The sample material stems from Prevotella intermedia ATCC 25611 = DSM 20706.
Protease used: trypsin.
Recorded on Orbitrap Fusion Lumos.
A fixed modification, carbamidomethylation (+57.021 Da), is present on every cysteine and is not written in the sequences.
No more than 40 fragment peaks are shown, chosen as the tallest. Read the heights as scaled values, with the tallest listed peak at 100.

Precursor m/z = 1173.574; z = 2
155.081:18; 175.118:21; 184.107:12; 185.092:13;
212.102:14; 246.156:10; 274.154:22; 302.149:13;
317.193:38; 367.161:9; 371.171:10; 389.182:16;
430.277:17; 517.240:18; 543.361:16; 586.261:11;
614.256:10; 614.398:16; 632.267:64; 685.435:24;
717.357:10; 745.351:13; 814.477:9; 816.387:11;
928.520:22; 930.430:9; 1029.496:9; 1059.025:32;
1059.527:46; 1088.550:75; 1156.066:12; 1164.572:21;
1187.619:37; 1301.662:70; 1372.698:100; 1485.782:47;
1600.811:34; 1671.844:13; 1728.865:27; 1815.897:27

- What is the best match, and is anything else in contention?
  QTPGFSGADIANVCNEAALIAAR - 99%

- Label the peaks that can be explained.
  155.081 internal PG
175.118 y1
212.102 b2-H2O
246.156 y2
302.149 internal PGF
317.193 y3
367.161 b4-NH3
389.182 internal PGFS
430.277 y4
517.240 internal PGFSGA
543.361 y5
614.398 y6
685.435 y7
814.477 y8
928.520 y9
1059.025 y21++
1059.527 y21++ 13C
1088.550 y10
1164.572 parent-H2O++
1187.619 y11
1301.662 y12
1372.698 y13
1485.782 y14
1600.811 y15
1671.844 y16
1728.865 y17
1815.897 y18

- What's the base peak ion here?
  m/z: 1372.698 | Ion: y13 | Description: the last 13 residues (ANVCNEAALIAAR), charge 1+

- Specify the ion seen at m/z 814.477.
  The annotation at m/z 814.477 is y8, which stands for the last 8 residues (EAALIAAR), charge 1+.

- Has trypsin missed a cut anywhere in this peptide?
  Zero.

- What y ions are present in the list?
  y1, y2, y3, y4, y5, y6, y7, y8, y9, y10, y11, y12, y13, y14, y15, y16, y17, y18 and y21.